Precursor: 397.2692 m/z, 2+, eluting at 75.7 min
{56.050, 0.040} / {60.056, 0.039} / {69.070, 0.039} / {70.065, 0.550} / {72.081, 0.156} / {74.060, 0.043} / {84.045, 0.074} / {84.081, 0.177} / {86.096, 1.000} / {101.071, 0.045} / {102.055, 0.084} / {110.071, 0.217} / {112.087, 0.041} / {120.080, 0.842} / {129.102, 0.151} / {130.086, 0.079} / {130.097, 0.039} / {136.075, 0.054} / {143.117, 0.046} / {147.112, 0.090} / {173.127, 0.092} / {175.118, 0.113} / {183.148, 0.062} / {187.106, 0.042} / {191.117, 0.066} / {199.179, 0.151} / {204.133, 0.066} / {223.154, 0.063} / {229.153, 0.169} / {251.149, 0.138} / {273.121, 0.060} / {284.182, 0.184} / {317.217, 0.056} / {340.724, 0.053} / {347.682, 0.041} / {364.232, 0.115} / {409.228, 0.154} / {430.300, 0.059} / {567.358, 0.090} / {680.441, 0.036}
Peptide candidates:
  ILHLLGK [0.99]
Chemical formula: C38H68N10O8 | Calculated mass: 792.5222 Da | Precursor error: +2.1 ppm | Matched intensity: 46% | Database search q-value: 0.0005 | Organism: Sparus aurata | Observed mass: 792.524 Da
Peak annotations: Imm-K-NH3 at 84.081, Imm-L/I at 86.096, Imm-H at 110.071, y1-H2O at 129.102, y1-NH3 at 130.086, y1 at 147.112, y2-NH3 at 187.106, a2 at 199.179, y2 at 204.133, y5^2 at 284.182, y3 at 317.217, y6^2 at 340.724, b3 at 364.232, y4 at 430.300, y5 at 567.358, y6 at 680.441

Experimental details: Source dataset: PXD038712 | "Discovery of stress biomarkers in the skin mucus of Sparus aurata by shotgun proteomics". The sample comes from Sparus aurata. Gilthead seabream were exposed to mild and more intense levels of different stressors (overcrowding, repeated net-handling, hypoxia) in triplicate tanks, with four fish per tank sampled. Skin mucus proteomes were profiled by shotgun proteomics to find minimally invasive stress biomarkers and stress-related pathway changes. The sample: material: skin mucus; treatment: repeated net-handling. Protein cleavage by trypsin. Spectrometer: Q Exactive.